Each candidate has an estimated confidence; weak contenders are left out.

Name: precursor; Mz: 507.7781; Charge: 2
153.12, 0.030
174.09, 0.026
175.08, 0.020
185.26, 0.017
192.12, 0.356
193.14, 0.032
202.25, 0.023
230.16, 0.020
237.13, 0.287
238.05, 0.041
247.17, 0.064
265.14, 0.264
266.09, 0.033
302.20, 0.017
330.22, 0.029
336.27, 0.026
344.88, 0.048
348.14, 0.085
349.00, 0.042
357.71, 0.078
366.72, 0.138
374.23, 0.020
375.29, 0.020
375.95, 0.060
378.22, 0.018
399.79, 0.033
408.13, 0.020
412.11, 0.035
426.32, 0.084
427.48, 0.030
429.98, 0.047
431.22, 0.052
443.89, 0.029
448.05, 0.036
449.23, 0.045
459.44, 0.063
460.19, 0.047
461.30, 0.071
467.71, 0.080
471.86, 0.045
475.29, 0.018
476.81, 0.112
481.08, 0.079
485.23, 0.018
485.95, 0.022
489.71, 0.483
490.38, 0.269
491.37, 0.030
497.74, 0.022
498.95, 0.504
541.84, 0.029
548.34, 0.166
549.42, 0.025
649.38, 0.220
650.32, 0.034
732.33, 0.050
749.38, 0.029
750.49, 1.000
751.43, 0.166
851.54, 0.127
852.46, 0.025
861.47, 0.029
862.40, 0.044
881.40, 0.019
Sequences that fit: {"YTTTSSSK(+6)K(+6)": "99%"}
Mass error: -1.5 ppm | Matched intensity: 56% | Bonds covered: 7 of 8 | Taxon: Mus musculus
Peak labels:
153.12,y1
374.23,y3
461.30,y4
548.34,y5
649.38,y6
750.49,y7
851.54,y8
426.32,y8 2+
265.14,b2
862.40,b8
366.72,y7-H2O 2+
247.17,b2-H2O
348.14,b3-H2O
449.23,b4-H2O
237.13,a2
498.95,precursor-H2O 2+
549.42,y5 isotope
650.32,y6 isotope
751.43,y7 isotope
852.46,y8 isotope

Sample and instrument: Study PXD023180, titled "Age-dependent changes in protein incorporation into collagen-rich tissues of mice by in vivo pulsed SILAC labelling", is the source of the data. The sample was sourced from Mus musculus. Bone/cartilage: DTT/IAA, 4 M GuHCl, trypsin; plasma and cryomilled skin: urea/SDS extraction, methanol/chloroform precipitation, trypsin; C18 SPE. Nano-LC (50 cm EASY-Spray, 60 min gradient) on Orbitrap Fusion Lumos or Q Exactive HF. Cleavage enzyme: trypsin. MS/MS fragmentation: CID. Fragment m/z values are accurate only to about 0.5.